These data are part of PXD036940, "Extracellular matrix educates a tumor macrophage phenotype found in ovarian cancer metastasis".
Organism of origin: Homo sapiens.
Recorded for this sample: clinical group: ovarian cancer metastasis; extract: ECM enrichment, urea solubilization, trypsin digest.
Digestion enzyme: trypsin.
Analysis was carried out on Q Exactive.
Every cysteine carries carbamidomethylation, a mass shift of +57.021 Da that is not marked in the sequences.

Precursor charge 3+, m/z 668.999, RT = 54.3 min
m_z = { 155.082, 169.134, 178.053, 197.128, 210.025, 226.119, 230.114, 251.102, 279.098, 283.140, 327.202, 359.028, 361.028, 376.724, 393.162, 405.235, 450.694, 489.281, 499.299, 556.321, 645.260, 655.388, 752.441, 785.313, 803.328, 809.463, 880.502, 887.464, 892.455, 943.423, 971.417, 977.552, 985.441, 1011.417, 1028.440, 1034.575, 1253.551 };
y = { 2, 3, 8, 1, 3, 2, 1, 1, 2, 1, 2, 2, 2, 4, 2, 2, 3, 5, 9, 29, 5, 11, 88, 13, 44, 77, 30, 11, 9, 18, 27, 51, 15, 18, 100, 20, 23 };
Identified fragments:
- 499.299: y5
- 556.321: y6 +G
- 655.388: y7 +V
- 752.441: y8 +P
- 376.724: y8 2+
- 809.463: y9 +G
- 405.235: y9 2+
- 880.502: y10 +A
- 977.552: y11 +P
- 489.281: y11 2+
- 1034.575: y12 +G
- 645.260: b6
- 803.328: b8 +TG
- 450.694: b9 2+ +P
- 971.417: b10 +A
- 1028.440: b11 +G
- 1253.551: b14 +PAG
- 785.313: b8-H2O
- 393.162: b8-H2O 2+
- 1011.417: b11-NH3
- 943.423: a10
- 155.082: int(GP)
- 169.134: int(PV-CO)
- 197.128: int(PV)
- 226.119: int(GPA)
- 283.140: int(GPAG)
Sequences that fit: {"(carb)-SGDRGETGPAGPAGPVGPVGAR": "85%"}
Calculated monoisotopic mass: 2003.9773 Da
Explained intensity: 91%
Backbone bonds with an ion: 11 of 21
From protein: Collagen alpha-1(I) chain (COL1A1, P02452)
Measured neutral mass: 2003.975 Da
Order not fixed by the main ion series: S1-E6, T7-G8, P18-R22